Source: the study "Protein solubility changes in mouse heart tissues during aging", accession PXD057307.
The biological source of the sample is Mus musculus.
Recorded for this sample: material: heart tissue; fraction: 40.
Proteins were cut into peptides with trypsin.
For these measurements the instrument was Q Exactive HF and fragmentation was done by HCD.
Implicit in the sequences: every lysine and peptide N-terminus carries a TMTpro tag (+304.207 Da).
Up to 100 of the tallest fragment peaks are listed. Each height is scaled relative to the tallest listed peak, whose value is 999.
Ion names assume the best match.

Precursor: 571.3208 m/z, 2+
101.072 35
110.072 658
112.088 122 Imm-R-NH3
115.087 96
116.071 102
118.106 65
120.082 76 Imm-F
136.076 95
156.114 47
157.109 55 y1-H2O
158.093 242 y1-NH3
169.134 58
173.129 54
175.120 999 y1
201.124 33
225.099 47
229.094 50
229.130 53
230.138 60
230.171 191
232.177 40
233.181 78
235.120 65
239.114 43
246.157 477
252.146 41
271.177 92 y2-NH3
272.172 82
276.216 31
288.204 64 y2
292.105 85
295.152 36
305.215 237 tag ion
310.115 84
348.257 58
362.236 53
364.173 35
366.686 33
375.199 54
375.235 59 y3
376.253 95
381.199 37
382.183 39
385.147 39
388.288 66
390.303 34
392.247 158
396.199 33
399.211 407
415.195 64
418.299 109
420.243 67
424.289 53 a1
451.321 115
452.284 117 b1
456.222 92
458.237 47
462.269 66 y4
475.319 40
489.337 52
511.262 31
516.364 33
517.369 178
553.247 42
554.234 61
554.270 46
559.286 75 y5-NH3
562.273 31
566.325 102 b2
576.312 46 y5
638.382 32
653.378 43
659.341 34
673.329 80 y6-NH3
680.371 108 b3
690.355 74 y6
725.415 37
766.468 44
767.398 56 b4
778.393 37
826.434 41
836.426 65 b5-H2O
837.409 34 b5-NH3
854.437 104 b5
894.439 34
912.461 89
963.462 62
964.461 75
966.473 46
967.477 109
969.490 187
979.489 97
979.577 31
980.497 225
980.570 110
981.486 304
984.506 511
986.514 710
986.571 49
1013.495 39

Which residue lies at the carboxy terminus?
Arginine [R].

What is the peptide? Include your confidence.
#1 FNNSSLR	almost certain